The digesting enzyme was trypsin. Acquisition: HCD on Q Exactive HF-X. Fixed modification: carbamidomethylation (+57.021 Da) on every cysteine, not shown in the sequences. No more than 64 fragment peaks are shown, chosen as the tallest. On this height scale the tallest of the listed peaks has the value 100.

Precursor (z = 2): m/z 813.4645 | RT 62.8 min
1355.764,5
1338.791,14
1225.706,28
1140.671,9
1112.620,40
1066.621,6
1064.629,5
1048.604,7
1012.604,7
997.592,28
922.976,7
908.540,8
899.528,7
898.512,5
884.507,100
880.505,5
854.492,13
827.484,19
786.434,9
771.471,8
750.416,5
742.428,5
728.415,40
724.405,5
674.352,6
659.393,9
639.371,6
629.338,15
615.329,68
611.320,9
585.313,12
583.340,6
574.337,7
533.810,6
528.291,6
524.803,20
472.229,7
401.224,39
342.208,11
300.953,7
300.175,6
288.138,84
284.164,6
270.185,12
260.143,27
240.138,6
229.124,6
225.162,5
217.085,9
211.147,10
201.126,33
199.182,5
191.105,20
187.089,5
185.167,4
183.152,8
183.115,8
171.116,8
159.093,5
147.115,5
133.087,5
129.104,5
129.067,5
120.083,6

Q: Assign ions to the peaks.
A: [(615.329, "y6"), (728.415, "y7"), (827.484, "y8"), (884.507, "y9"), (997.592, "y10"), (1112.620, "y11"), (1225.706, "y12"), (1338.791, "y13"), (288.138, "b2"), (401.224, "b3"), (629.338, "b5"), (742.428, "b6"), (898.512, "b8"), (880.505, "b8-H2O"), (260.143, "a2"), (171.116, "internal IG"), (183.152, "internal LP-CO"), (211.147, "internal LP"), (270.185, "internal IGV"), (300.175, "internal WL"), (342.208, "internal LLD"), (528.291, "internal WLLD"), (159.093, "immonium W")]

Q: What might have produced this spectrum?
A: TWLLDIGVLPSAQGR - near certain